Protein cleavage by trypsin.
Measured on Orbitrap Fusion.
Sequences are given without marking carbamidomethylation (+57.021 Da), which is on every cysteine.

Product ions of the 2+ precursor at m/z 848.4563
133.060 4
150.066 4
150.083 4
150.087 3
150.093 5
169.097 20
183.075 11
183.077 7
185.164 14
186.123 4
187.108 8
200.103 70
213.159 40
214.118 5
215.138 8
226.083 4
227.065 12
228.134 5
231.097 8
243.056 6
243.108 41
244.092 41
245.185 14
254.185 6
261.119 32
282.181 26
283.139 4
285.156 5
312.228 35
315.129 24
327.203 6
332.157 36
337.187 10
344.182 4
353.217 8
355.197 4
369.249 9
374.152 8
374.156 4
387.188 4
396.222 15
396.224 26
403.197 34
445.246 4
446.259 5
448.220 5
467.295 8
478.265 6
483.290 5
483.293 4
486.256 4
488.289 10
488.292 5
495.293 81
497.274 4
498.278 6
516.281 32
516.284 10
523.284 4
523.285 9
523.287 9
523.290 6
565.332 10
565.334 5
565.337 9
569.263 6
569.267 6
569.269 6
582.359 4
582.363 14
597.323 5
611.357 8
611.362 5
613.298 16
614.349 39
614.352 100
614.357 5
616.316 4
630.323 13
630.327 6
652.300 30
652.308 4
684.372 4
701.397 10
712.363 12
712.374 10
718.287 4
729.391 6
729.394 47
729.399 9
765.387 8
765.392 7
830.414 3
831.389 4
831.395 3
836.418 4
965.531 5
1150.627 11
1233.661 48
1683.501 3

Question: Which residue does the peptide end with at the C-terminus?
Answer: Asparagine, symbol N.

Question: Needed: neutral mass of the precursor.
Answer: The value is 1694.898 Da, the product of (m/z − 1.00728) and 2.

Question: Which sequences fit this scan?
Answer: VLVVGNPANTNATIAQN [very high]

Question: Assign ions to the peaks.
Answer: 1233.661 b(13)-H2O, 244.092 y(2)-NH3, 243.108 y(2)-H2O, 213.159 b(2), 332.157 y(3), 312.228 b(3), 261.119 y(2), 315.129 y(3)-NH3, 582.363 b(6), 185.164 a(2), 1150.627 b(12), 369.249 int. LVVG, 569.267 int. PANTNA, 965.531 b(10), 565.334 b(6)-NH3, 133.060 y(1), 445.246 y(4), 283.139 int. NPA

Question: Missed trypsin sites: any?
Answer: There are none.

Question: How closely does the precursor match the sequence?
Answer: The mass error is +1.7 ppm, as the calculated m/z is 848.4549.

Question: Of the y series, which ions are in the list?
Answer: y1, y2, y3 and y4.